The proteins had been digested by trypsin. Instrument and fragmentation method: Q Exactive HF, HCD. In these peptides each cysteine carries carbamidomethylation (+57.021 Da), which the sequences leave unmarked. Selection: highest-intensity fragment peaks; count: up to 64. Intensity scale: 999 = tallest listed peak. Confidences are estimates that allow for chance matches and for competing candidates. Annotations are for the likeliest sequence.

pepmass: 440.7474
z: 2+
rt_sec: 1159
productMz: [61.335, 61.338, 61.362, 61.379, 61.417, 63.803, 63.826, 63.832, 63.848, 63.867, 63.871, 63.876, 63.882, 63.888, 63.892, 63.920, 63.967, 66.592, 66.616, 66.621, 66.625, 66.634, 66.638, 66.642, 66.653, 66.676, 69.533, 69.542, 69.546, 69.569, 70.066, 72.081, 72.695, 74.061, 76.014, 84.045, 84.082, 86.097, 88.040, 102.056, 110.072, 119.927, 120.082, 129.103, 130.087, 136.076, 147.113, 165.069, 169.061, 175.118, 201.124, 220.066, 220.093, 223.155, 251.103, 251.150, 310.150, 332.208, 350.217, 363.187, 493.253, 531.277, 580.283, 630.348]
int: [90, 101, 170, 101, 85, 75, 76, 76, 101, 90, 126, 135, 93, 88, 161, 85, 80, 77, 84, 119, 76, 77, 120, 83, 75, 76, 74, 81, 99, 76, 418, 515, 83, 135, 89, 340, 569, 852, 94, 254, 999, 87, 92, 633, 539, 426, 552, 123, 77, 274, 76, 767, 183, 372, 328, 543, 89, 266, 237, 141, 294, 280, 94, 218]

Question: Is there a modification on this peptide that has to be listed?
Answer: The answer is no.

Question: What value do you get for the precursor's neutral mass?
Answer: 879.480 Da, calculated as (m/z − 1.00728) × 2.

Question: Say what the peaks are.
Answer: 147.113 -> y(1) +K, 363.187 -> y(3) +SE, 531.277 -> y(5) +PA, 630.348 -> y(6) +V, 251.150 -> b(2) +HL, 350.217 -> b(3) +V, 129.103 -> y(1)-18, 130.087 -> y(1)-17, 332.208 -> b(3)-18, 223.155 -> a(2), 70.066 -> immonium P, 72.081 -> immonium V, 84.045 -> immonium E-18, 84.082 -> immonium K-17, 86.097 -> immonium L/I, 102.056 -> immonium E, 110.072 -> immonium H

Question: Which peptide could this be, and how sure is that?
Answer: HLVPASEK 0.95